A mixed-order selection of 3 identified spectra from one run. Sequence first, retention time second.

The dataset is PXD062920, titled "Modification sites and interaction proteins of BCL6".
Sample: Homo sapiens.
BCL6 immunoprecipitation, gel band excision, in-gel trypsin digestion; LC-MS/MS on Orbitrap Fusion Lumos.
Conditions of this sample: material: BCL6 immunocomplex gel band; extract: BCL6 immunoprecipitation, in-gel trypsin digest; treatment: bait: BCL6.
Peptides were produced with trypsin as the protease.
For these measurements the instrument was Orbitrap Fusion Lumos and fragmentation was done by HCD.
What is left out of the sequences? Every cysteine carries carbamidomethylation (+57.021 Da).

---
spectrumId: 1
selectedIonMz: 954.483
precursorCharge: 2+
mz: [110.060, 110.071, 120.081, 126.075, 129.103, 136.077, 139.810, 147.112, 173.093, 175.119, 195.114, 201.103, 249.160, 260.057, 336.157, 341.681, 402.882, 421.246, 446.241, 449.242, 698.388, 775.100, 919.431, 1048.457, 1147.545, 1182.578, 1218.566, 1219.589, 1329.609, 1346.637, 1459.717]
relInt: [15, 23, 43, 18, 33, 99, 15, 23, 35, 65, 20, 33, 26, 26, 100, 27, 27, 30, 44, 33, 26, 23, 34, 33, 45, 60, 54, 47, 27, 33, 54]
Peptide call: TAYILQAVESAWEGVDR - almost certain
Marked peaks:
mz,ion
175.119,y1
446.241,y4
919.431,y8
1048.457,y9
1147.545,y10
1218.566,y11
1346.637,y12
1459.717,y13
173.093,b2
336.157,b3
449.242,b4
1329.609,y12-NH3
421.246,a4
136.077,Imm-Y
Recorded at 53.7 min

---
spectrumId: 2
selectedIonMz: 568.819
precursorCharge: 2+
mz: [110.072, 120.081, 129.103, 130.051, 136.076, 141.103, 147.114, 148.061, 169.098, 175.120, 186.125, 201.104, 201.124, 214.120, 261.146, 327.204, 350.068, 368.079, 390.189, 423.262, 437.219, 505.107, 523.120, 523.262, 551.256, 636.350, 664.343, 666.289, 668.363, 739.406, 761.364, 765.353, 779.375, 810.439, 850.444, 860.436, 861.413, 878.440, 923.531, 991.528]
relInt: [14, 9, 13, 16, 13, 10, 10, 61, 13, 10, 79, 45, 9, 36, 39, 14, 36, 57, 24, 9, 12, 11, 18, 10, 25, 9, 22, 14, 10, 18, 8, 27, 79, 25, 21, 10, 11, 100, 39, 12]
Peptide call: NVLAASSAYLK - almost certain
Marked peaks:
mz,ion
147.114,y1
423.262,y3
668.363,y6
739.406,y7
810.439,y8
923.531,y9
214.120,b2
327.204,b3
129.103,y1-H2O
186.125,a2
136.076,Imm-Y
Recorded at 25.0 min

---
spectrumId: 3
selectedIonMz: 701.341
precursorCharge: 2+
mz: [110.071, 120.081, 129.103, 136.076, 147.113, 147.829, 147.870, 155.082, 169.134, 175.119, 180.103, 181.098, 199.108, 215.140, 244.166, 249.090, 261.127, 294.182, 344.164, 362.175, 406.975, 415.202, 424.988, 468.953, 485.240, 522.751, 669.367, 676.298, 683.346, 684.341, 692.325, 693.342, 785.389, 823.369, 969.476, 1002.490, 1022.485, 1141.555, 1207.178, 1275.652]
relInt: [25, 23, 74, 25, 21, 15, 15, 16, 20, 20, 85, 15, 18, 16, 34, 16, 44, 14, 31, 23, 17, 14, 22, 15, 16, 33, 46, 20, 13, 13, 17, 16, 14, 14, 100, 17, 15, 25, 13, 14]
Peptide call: IM[+15.9949]TAPSSFEQFK - almost certain
Marked peaks:
mz,ion
147.113,y1
294.182,y2
785.389,y6
969.476,y8
485.240,y8²⁺
1141.555,y10
261.127,b2
362.175,b3
129.103,y1-H2O
1022.485,y9-H2O
344.164,b3-H2O
415.202,b4-H2O
676.298,internal-PSSFEQ
120.081,Imm-F
Recorded at 24.0 min